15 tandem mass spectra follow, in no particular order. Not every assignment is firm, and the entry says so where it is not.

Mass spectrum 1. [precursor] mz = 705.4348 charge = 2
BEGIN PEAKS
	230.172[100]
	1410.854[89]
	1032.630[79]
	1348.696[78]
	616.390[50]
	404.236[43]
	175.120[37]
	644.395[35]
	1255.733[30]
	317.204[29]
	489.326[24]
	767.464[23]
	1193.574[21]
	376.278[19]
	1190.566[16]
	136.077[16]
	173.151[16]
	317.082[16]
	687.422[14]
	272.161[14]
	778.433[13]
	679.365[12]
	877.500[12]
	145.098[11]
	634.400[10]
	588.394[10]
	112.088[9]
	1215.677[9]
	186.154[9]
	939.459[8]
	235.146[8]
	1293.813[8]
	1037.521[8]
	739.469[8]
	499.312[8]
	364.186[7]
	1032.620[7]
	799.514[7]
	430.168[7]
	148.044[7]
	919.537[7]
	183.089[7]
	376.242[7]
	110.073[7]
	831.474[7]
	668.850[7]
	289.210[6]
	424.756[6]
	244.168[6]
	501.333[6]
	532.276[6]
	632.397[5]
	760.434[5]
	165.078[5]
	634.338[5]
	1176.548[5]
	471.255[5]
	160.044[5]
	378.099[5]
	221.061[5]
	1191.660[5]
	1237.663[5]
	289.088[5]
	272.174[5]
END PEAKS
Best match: unknown

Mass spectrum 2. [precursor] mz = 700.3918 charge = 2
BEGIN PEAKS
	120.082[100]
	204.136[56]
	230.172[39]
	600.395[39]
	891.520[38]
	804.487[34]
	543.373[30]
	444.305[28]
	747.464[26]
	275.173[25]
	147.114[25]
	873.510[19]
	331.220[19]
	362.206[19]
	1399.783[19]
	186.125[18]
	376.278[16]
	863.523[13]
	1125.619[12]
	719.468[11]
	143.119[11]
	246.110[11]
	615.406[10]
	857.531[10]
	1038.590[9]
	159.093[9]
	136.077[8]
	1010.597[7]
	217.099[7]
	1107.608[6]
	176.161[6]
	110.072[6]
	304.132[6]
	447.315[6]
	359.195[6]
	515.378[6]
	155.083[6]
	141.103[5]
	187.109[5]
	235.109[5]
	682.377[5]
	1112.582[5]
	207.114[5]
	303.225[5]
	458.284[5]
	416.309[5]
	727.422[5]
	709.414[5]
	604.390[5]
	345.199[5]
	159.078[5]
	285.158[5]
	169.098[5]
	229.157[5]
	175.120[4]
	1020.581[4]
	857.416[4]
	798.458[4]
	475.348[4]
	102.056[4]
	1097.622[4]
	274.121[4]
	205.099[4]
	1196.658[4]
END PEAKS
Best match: no confident match

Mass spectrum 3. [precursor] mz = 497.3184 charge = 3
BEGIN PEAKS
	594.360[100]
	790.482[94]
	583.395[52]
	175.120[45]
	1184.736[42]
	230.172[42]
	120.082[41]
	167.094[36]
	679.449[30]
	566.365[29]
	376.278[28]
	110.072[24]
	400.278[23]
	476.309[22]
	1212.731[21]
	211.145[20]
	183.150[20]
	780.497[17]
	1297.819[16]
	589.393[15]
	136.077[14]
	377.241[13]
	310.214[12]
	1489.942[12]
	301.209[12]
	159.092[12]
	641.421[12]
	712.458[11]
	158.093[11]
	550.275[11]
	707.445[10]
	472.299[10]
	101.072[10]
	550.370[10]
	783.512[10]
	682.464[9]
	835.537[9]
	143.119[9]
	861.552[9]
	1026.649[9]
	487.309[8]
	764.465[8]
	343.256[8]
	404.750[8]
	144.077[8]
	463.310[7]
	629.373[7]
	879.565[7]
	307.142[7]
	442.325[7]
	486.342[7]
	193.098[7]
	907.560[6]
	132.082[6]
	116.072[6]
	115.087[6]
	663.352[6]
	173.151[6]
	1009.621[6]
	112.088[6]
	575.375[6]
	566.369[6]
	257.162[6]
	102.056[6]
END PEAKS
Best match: no reliable match

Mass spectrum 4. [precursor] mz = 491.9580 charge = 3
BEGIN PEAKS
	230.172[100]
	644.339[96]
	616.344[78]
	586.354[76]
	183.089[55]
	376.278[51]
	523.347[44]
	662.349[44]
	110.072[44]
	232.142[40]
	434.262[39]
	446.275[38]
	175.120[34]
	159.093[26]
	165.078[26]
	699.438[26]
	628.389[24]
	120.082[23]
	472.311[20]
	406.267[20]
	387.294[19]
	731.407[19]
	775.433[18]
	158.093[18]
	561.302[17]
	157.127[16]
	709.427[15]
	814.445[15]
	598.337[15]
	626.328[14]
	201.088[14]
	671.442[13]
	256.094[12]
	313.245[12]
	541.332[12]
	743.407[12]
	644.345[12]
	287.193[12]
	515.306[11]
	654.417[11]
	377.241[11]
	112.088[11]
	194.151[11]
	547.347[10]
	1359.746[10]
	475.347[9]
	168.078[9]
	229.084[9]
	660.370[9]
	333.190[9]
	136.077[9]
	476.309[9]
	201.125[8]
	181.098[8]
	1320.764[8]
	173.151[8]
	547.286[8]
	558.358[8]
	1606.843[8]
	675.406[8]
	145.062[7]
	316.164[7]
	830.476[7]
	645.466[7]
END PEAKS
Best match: (+229.16)-GVEELGNGLK(+229.16) 50%
Peak identities:
BEGIN PEAKS
	230.172[100] = tag ion
	644.339[96] = ?
	616.344[78] = ?
	586.354[76] = ?
	183.089[55] = ?
	376.278[51] = y1
	523.347[44] = ?
	662.349[44] = ?
	110.072[44] = ?
	232.142[40] = ?
	434.262[39] = ?
	446.275[38] = ?
	175.120[34] = ?
	159.093[26] = ?
	165.078[26] = ?
	699.438[26] = ?
	628.389[24] = ?
	120.082[23] = ?
	472.311[20] = ?
	406.267[20] = ?
	387.294[19] = ?
	731.407[19] = ?
	775.433[18] = ?
	158.093[18] = ?
	561.302[17] = ?
	157.127[16] = ?
	709.427[15] = ?
	814.445[15] = ?
	598.337[15] = ?
	626.328[14] = ?
	201.088[14] = ?
	671.442[13] = ?
	256.094[12] = ?
	313.245[12] = ?
	541.332[12] = ?
	743.407[12] = ?
	644.345[12] = b4
	287.193[12] = b1
	515.306[11] = b3
	654.417[11] = ?
	377.241[11] = ?
	112.088[11] = ?
	194.151[11] = ?
	547.347[10] = ?
	1359.746[10] = ?
	475.347[9] = ?
	168.078[9] = ?
	229.084[9] = ?
	660.370[9] = ?
	333.190[9] = ?
	136.077[9] = ?
	476.309[9] = ?
	201.125[8] = ?
	181.098[8] = ?
	1320.764[8] = ?
	173.151[8] = ?
	547.286[8] = ?
	558.358[8] = ?
	1606.843[8] = ?
	675.406[8] = ?
	145.062[7] = ?
	316.164[7] = ?
	830.476[7] = ?
	645.466[7] = ?
END PEAKS

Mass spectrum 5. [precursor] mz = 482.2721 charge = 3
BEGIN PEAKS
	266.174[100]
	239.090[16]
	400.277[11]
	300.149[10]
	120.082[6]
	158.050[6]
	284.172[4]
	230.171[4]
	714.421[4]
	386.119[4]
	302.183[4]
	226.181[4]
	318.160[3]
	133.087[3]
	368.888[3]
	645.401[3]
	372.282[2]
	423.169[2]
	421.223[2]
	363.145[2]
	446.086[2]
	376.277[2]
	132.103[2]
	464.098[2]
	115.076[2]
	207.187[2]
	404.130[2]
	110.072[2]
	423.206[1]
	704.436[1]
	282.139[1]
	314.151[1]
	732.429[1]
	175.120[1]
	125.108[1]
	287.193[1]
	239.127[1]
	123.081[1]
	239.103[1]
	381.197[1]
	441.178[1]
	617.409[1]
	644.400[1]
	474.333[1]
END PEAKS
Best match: none found

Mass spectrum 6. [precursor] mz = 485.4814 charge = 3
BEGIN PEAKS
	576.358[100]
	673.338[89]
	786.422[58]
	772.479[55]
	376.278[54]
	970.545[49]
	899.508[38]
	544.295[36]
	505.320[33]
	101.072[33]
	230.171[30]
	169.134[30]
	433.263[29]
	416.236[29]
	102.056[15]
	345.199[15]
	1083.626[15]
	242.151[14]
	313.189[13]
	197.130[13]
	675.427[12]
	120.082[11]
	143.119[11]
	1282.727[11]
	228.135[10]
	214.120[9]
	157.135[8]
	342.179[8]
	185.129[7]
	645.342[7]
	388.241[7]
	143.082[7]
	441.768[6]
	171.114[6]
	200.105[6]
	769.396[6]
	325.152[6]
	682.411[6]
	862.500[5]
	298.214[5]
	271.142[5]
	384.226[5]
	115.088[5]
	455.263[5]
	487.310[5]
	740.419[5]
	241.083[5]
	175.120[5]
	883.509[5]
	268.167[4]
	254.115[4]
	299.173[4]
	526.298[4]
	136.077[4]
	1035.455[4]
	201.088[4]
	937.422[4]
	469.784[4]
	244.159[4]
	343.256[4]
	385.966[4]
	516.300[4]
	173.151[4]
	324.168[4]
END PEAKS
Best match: unknown

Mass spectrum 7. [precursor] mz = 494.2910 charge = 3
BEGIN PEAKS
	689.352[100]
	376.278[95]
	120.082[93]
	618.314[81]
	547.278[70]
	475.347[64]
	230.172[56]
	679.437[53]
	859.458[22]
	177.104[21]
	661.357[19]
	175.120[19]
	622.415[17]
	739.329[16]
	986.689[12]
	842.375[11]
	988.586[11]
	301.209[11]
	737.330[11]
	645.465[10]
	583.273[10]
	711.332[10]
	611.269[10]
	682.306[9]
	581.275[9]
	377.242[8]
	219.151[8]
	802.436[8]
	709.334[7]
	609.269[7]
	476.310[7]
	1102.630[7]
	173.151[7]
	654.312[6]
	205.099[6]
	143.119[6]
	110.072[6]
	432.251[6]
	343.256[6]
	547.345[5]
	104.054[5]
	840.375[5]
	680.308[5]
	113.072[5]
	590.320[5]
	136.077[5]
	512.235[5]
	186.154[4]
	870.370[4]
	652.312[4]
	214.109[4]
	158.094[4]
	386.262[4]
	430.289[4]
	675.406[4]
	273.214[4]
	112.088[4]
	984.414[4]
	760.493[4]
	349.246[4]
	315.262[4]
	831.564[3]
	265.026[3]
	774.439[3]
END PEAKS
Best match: unidentified

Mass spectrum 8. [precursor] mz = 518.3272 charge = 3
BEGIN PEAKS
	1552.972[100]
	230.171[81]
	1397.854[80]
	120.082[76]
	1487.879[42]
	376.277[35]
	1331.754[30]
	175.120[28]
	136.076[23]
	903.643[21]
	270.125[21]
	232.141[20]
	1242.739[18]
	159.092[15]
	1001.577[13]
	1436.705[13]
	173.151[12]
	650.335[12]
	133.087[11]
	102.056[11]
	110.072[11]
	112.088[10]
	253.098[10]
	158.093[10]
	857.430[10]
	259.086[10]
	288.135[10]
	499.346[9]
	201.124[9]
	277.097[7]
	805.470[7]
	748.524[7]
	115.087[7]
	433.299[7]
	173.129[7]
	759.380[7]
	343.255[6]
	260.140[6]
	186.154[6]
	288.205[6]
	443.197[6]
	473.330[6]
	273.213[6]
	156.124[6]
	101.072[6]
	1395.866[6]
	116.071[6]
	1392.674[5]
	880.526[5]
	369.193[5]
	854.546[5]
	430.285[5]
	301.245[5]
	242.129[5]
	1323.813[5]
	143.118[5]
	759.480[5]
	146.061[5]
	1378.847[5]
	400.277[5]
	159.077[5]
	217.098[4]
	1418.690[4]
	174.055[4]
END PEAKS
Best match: (+229.16)-SFADLK(+229.16)GK(+229.16) 35%
Peak identities:
BEGIN PEAKS
	1552.972[100] = precursor
	230.171[81] = tag ion
	1397.854[80] = ?
	120.082[76] = imm F
	1487.879[42] = ?
	376.277[35] = y1
	1331.754[30] = ?
	175.120[28] = ?
	136.076[23] = ?
	903.643[21] = y4
	270.125[21] = ?
	232.141[20] = ?
	1242.739[18] = ?
	159.092[15] = ?
	1001.577[13] = ?
	1436.705[13] = ?
	173.151[12] = ?
	650.335[12] = b4
	133.087[11] = ?
	102.056[11] = ?
	110.072[11] = ?
	112.088[10] = ?
	253.098[10] = ?
	158.093[10] = ?
	857.430[10] = ?
	259.086[10] = ?
	288.135[10] = ?
	499.346[9] = ?
	201.124[9] = ?
	277.097[7] = ?
	805.470[7] = ?
	748.524[7] = ?
	115.087[7] = ?
	433.299[7] = y2
	173.129[7] = ?
	759.380[7] = ?
	343.255[6] = ?
	260.140[6] = ?
	186.154[6] = ?
	288.205[6] = ?
	443.197[6] = ?
	473.330[6] = ?
	273.213[6] = ?
	156.124[6] = ?
	101.072[6] = ?
	1395.866[6] = ?
	116.071[6] = ?
	1392.674[5] = ?
	880.526[5] = ?
	369.193[5] = ?
	854.546[5] = ?
	430.285[5] = ?
	301.245[5] = ?
	242.129[5] = ?
	1323.813[5] = ?
	143.118[5] = ?
	759.480[5] = ?
	146.061[5] = ?
	1378.847[5] = ?
	400.277[5] = ?
	159.077[5] = ?
	217.098[4] = ?
	1418.690[4] = ?
	174.055[4] = ?
END PEAKS

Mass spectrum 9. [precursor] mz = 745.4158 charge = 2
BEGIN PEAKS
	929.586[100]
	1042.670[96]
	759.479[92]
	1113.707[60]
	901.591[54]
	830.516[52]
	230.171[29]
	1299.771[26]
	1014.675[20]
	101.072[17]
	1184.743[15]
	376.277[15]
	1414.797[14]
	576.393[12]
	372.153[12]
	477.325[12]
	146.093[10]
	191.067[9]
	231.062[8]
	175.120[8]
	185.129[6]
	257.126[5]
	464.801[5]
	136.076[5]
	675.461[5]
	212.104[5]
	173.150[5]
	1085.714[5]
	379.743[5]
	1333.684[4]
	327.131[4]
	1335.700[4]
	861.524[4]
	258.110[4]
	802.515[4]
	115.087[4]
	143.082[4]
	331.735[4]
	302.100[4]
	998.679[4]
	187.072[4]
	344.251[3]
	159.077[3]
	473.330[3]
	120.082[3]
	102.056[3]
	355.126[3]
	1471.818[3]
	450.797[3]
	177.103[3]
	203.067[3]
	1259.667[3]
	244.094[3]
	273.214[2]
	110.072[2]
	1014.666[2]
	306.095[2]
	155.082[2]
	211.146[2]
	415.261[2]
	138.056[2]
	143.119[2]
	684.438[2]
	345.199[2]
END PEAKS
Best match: unidentified

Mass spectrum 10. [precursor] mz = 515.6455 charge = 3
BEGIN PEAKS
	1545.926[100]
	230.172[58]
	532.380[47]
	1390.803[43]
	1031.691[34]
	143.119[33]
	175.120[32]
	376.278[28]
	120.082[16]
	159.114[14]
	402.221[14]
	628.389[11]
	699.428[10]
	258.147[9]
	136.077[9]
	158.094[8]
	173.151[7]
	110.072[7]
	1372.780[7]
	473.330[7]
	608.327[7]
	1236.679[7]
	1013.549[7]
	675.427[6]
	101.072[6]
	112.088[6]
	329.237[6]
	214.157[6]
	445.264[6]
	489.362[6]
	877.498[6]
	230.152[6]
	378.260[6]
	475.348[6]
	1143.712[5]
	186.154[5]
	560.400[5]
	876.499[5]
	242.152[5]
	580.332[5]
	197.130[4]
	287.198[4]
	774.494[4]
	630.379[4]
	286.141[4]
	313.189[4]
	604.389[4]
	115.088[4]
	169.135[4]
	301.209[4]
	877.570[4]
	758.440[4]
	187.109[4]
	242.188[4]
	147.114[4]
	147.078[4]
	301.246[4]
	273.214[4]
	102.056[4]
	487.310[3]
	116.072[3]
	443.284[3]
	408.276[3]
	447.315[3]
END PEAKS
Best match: (+229.16)-GDLLAAQDK(+229.16)R 70%
Peak identities:
BEGIN PEAKS
	1545.926[100] = ?
	230.172[58] = tag ion
	532.380[47] = y2
	1390.803[43] = ?
	1031.691[34] = ?
	143.119[33] = ?
	175.120[32] = y1
	376.278[28] = ?
	120.082[16] = ?
	159.114[14] = ?
	402.221[14] = b2
	628.389[11] = b4
	699.428[10] = b5
	258.147[9] = ?
	136.077[9] = ?
	158.094[8] = y1-NH3
	173.151[7] = ?
	110.072[7] = ?
	1372.780[7] = ?
	473.330[7] = ?
	608.327[7] = ?
	1236.679[7] = ?
	1013.549[7] = b8
	675.427[6] = ?
	101.072[6] = imm Q
	112.088[6] = imm R-NH3
	329.237[6] = ?
	214.157[6] = ?
	445.264[6] = ?
	489.362[6] = ?
	877.498[6] = ?
	230.152[6] = ?
	378.260[6] = ?
	475.348[6] = ?
	1143.712[5] = y8
	186.154[5] = ?
	560.400[5] = ?
	876.499[5] = ?
	242.152[5] = ?
	580.332[5] = ?
	197.130[4] = ?
	287.198[4] = ?
	774.494[4] = ?
	630.379[4] = y3-NH3
	286.141[4] = ?
	313.189[4] = ?
	604.389[4] = ?
	115.088[4] = ?
	169.135[4] = ?
	301.209[4] = ?
	877.570[4] = ?
	758.440[4] = y4-NH3
	187.109[4] = ?
	242.188[4] = ?
	147.114[4] = ?
	147.078[4] = ?
	301.246[4] = ?
	273.214[4] = ?
	102.056[4] = ?
	487.310[3] = a3
	116.072[3] = ?
	443.284[3] = ?
	408.276[3] = ?
	447.315[3] = ?
END PEAKS

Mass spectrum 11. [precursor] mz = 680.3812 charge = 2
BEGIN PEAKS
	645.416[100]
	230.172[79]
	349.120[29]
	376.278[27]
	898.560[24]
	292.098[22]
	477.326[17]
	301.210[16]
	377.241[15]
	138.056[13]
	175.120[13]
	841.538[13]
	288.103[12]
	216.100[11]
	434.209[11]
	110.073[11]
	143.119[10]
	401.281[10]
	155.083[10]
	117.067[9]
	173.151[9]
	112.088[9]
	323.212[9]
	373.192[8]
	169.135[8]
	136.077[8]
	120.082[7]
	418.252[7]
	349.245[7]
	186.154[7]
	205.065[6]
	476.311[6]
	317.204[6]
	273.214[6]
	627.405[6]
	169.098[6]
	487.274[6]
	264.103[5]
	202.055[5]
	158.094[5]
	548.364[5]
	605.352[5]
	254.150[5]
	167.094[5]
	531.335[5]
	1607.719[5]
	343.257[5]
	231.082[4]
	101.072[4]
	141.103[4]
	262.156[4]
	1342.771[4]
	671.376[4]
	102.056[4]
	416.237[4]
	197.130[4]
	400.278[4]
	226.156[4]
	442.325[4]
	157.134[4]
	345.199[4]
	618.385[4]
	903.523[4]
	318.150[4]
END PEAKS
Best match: no reliable match

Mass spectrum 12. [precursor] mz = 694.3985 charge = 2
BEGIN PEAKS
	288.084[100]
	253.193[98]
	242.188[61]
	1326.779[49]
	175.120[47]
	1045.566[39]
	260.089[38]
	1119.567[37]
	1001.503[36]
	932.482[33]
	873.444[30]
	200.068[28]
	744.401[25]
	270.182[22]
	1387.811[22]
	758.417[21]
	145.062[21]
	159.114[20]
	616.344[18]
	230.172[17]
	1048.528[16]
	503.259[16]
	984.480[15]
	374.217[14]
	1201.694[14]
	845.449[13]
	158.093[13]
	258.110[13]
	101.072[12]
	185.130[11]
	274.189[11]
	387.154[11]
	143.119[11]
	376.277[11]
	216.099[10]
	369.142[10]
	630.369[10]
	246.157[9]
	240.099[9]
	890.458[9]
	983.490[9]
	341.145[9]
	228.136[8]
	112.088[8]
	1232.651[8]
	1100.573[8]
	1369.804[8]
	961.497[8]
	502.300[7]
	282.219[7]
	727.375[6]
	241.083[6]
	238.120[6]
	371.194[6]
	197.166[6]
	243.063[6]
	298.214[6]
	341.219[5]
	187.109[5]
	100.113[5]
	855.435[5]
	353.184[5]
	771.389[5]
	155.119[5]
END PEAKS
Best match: no peptide assigned

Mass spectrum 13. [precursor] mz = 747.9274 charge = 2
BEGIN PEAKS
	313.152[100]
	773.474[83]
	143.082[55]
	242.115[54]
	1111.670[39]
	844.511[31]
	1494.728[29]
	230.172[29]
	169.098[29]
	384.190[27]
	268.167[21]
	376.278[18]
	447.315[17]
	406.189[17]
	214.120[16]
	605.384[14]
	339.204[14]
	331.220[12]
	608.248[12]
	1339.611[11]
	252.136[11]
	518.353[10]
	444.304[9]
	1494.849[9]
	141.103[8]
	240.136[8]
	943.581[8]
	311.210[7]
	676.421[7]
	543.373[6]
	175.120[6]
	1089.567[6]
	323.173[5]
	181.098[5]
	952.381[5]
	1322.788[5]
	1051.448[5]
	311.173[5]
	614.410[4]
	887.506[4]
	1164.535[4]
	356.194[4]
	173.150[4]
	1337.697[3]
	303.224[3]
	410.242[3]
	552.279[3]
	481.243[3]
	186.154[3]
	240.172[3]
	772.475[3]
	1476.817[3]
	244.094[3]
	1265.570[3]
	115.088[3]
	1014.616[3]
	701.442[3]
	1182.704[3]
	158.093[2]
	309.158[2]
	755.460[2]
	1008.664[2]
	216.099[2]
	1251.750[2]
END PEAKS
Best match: (+229.16)-TPSHHYVLRR 45%
Peak identities:
BEGIN PEAKS
	313.152[100] = ?
	773.474[83] = ?
	143.082[55] = ?
	242.115[54] = ?
	1111.670[39] = ?
	844.511[31] = ?
	1494.728[29] = ?
	230.172[29] = tag ion
	169.098[29] = ?
	384.190[27] = ?
	268.167[21] = ?
	376.278[18] = ?
	447.315[17] = ?
	406.189[17] = ?
	214.120[16] = ?
	605.384[14] = ?
	339.204[14] = ?
	331.220[12] = b1
	608.248[12] = ?
	1339.611[11] = ?
	252.136[11] = ?
	518.353[10] = ?
	444.304[9] = y3
	1494.849[9] = precursor
	141.103[8] = ?
	240.136[8] = ?
	943.581[8] = ?
	311.210[7] = ?
	676.421[7] = ?
	543.373[6] = y4
	175.120[6] = y1
	1089.567[6] = ?
	323.173[5] = ?
	181.098[5] = ?
	952.381[5] = ?
	1322.788[5] = ?
	1051.448[5] = ?
	311.173[5] = ?
	614.410[4] = ?
	887.506[4] = ?
	1164.535[4] = ?
	356.194[4] = ?
	173.150[4] = ?
	1337.697[3] = ?
	303.224[3] = a1
	410.242[3] = ?
	552.279[3] = ?
	481.243[3] = ?
	186.154[3] = ?
	240.172[3] = ?
	772.475[3] = ?
	1476.817[3] = ?
	244.094[3] = ?
	1265.570[3] = ?
	115.088[3] = ?
	1014.616[3] = ?
	701.442[3] = ?
	1182.704[3] = ?
	158.093[2] = y1-NH3
	309.158[2] = ?
	755.460[2] = ?
	1008.664[2] = ?
	216.099[2] = ?
	1251.750[2] = ?
END PEAKS

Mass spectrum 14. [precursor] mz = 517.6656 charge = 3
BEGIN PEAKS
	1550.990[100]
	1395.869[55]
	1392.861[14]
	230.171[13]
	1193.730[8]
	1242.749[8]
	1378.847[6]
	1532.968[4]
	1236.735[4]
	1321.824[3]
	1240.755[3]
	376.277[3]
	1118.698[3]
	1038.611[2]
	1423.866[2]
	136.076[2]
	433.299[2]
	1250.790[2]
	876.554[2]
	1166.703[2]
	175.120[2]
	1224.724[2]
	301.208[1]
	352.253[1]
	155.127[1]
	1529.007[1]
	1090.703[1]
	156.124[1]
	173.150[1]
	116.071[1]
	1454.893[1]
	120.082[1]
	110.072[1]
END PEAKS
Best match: unidentified

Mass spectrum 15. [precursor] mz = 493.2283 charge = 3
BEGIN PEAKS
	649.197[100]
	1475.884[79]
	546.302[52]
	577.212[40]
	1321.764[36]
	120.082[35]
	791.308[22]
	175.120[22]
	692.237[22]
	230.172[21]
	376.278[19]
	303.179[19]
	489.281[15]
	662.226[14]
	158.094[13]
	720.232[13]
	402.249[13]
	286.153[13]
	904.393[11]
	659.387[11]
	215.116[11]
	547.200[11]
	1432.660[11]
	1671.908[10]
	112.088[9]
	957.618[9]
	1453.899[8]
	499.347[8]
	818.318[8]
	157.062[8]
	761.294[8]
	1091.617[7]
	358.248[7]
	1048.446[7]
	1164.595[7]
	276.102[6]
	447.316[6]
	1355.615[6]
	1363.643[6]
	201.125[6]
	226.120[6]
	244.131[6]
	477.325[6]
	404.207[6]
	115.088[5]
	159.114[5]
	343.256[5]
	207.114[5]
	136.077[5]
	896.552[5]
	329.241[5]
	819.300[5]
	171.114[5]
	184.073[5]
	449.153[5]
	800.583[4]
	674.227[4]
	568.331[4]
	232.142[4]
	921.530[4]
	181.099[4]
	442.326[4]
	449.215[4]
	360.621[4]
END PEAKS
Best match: unidentified

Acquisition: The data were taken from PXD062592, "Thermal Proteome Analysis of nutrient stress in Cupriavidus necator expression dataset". Source species: Cupriavidus necator H16. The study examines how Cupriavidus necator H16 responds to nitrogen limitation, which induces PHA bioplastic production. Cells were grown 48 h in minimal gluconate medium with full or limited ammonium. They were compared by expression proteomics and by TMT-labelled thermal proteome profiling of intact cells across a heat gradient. Digestion protease: trypsin. Run on Q Exactive. Fragments with a clear isotope pattern were recalculated as singly charged ions.